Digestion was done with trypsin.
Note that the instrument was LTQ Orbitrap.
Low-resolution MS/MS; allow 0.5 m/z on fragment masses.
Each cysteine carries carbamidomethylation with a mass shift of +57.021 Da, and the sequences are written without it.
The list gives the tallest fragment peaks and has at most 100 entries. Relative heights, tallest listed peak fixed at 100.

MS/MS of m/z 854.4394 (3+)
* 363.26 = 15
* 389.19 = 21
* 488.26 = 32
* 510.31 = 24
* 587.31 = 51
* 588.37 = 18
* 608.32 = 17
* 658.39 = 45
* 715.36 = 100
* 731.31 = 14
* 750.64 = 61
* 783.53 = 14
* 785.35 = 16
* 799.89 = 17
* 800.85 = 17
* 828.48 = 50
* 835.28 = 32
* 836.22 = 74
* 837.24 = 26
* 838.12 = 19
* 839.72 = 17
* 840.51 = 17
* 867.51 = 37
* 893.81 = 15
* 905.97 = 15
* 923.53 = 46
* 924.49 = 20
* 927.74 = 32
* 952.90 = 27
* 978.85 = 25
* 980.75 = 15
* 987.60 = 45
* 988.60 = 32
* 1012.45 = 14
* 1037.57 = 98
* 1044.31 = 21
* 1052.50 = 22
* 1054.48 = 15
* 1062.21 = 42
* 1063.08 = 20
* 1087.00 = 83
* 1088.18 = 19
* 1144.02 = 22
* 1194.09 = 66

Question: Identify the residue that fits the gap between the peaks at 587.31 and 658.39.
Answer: Spacing 71.08 -> alanine (A), residue mass 71.04.

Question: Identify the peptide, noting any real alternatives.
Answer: ITDEFTGAGAVGQVCQVIGAVVDVR
Reliability: firm, 99%

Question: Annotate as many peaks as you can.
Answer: 389.19 = y3; 488.26 = y4; 587.31 = y5; 658.39 = y6; 715.36 = y7; 828.48 = y8; 608.32 = y11 2+; 750.64 = y14 2+; 799.89 = y15 2+; 1052.50 = y21 2+; 867.51 = b17 2+; 952.90 = b19 2+; 1037.57 = b21 2+; 1087.00 = b22 2+; 1194.09 = b24 2+; 835.28 = b8 or y16 2+; 927.74 = y19 2+ or y9; 978.85 = y20 2+ or b20-H2O 2+; 588.37 = y5 iso1

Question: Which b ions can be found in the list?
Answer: b17, b19, b21, b22 and b24.

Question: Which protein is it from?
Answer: ATP synthase subunit beta, mitochondrial (ATPB, Q01859), residues 71 to 95 (shared; other genes: 2).

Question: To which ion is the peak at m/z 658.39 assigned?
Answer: m/z 658.39 is identified as y6, representing the last 6 residues (AVVDVR), charge 1+.